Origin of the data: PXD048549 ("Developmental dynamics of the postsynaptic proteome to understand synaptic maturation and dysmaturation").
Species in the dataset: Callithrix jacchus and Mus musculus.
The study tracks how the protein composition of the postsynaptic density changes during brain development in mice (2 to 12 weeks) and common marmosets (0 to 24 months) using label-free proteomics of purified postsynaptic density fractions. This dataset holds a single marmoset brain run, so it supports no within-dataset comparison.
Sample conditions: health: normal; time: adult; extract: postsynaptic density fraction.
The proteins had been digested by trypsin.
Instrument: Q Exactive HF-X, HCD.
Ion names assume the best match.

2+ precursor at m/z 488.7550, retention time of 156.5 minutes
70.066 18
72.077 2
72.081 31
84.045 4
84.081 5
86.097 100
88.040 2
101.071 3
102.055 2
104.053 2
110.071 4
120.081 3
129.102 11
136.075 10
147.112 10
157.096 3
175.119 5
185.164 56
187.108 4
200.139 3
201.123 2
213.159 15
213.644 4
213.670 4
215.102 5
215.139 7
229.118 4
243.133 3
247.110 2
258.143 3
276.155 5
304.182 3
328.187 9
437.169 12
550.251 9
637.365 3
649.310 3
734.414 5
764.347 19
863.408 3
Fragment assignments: Imm-L/I = 86.097 | a2 = 185.164 | Imm-V = 72.081 | y6 = 764.347 | b2 = 213.159 | y3 = 437.169 | y1-H2O = 129.102 | y1 = 147.112 | b3 = 328.187 | y4 = 550.251 | Imm-K-NH3 = 84.081 | int VD = 215.102 | y2 = 276.155 | Imm-E-H2O = 84.045 | int VD-CO = 187.108 | y7 = 863.408 | y2-H2O = 258.143 | Imm-E = 102.055 | Imm-D = 88.040
Assignment: LVDVIC[Carboxymethyl]EK
Est. probability: 99%
Chemical formula: C42H73N9O15S
Theoretical neutral mass: 975.4947 Da
Precursor mass error: +0.8 ppm
Share of listed intensity explained: 76%
Bond coverage: 7 of 7
Measured neutral mass: 975.495 Da
Residues whose order the peaks leave open: none